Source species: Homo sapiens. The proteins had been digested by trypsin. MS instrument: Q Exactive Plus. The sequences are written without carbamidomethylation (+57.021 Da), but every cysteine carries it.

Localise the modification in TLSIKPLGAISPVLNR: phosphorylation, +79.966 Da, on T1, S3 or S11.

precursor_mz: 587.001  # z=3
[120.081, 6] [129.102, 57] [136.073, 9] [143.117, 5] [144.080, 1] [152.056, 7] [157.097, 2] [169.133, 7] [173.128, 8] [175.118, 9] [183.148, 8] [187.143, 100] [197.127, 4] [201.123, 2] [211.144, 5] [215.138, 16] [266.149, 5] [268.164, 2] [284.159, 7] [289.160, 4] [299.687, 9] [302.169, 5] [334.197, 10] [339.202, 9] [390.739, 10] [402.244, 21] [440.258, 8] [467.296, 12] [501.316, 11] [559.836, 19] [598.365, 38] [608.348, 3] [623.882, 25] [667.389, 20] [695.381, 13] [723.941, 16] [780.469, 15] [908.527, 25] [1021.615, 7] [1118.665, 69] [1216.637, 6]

The location is S11: TLSIKPLGAIS(ph)PVLNR. Fits S11, not S3: b3 at 302.169 and y11 at 1216.637. The observation of b2 at 215.138, b3 at 302.169 and y11 at 1216.637 is consistent with S11 and inconsistent with T1.

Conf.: 0.99
Fragment assignments: 173.128 is internal LS-CO | 175.118 is y1 | 183.148 is internal PL-CO | 187.143 is a2 | 197.127 is b2-H2O | 201.123 is internal LS | 211.144 is internal PL | 215.138 is b2 | 268.164 is internal PLG | 284.159 is b3-H2O | 289.160 is y2 | 299.687 is y5++ | 302.169 is b3 | 334.197 is y6-H3PO4++ | 339.202 is internal PLGA | 390.739 is y7-H3PO4++ | 402.244 is y3 | 501.316 is y4 | 559.836 is y11-H3PO4++ | 598.365 is y5 | 623.882 is y12-H3PO4++ | 667.389 is y6-H3PO4 | 723.941 is y14-H3PO4++ | 780.469 is y7-H3PO4 | 908.527 is y9-H3PO4 | 1021.615 is y10-H3PO4 | 1118.665 is y11-H3PO4 | 1216.637 is y11